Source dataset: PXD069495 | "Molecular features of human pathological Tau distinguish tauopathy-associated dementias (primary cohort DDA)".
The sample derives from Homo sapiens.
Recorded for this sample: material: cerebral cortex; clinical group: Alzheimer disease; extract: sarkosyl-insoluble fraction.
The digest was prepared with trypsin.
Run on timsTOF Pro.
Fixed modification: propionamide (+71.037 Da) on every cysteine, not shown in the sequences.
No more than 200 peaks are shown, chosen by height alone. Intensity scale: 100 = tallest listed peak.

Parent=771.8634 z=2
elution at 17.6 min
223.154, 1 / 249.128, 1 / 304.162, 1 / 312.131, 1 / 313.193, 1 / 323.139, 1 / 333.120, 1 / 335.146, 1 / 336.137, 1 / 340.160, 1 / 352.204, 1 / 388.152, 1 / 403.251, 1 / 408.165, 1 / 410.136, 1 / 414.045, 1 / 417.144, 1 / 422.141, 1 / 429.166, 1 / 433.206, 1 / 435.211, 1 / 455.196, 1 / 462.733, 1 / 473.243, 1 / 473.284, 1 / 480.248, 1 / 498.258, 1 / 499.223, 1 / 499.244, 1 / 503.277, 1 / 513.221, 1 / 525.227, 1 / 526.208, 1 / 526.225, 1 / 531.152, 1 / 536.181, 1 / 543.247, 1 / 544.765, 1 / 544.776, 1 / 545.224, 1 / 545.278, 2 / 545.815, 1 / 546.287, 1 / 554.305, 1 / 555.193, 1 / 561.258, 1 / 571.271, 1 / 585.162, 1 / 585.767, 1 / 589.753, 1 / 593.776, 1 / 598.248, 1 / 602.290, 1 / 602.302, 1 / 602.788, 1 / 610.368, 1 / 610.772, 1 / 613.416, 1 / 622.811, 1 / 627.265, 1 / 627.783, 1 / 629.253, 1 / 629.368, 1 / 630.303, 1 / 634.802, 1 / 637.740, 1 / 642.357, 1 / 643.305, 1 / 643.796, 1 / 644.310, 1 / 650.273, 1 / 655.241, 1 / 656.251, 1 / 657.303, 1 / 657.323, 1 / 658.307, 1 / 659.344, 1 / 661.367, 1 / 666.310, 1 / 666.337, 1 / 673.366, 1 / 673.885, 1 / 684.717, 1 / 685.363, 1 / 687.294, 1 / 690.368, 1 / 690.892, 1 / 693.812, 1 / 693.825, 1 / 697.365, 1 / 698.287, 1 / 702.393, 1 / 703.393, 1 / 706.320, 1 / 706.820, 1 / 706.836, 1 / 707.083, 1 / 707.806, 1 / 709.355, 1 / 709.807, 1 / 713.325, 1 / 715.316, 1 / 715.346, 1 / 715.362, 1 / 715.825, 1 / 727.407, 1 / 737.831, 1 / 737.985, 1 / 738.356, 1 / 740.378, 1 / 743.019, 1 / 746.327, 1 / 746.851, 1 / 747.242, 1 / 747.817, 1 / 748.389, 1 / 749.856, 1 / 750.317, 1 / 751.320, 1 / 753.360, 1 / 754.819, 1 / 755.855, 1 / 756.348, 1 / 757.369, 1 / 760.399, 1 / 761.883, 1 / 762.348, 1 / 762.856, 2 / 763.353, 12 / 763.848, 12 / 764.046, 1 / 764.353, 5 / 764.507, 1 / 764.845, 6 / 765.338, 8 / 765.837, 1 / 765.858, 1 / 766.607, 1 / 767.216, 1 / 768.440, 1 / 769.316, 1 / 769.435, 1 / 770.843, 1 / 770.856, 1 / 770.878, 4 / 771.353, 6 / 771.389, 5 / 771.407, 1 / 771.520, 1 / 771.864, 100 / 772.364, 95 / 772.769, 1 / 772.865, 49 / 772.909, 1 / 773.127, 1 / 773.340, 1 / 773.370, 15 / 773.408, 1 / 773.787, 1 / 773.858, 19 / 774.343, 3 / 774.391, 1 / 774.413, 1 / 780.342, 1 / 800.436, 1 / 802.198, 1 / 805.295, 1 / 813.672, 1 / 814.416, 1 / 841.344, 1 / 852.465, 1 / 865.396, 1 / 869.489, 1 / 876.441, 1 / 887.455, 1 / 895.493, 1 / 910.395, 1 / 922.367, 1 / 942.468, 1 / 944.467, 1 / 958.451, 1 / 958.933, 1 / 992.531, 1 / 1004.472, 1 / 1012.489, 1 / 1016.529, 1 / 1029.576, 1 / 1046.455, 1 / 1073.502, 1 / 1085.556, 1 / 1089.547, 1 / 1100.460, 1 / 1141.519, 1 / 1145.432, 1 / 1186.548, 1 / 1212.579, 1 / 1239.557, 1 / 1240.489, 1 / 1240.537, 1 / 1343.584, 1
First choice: NPQDEQERIEER, firm
Mods: none | Molecular formula: C61H99N21O26 | Monoisotopic mass: 1541.7070 Da | Matched intensity: 63% | Cleavages seen: 8 of 11 | Order not shown by the fragments: N1-P2, Q6-E7, E11-R12
Ions assigned: 304.162 is y2 | 323.139 is b3-NH3 | 340.160 is b3 | 433.206 is y3 | 455.196 is b4 | 480.248 is y7++ | 499.223 is b8++ | 544.765 is y8++ | 593.776 is y9-NH3++ | 598.248 is internal PQDEQ | 602.290 is y9++ | 657.303 is y10-H2O++ | 666.310 is y10++ | 685.363 is y5-NH3 | 702.393 is y5 | 706.320 is y11-NH3++ | 706.820 is y11-NH3++ isotope | 762.856 is parent-H2O++ | 763.353 is parent-NH3++ | 763.848 is parent-NH3++ isotope | 764.353 is parent-NH3++ 2nd isotope | 771.864 is parent++ | 772.364 is parent++ isotope | 772.865 is parent++ 2nd isotope | 814.416 is y6-NH3 | 841.344 is b7 | 942.468 is y7-NH3 | 1186.548 is y9-NH3 | 1239.557 is b10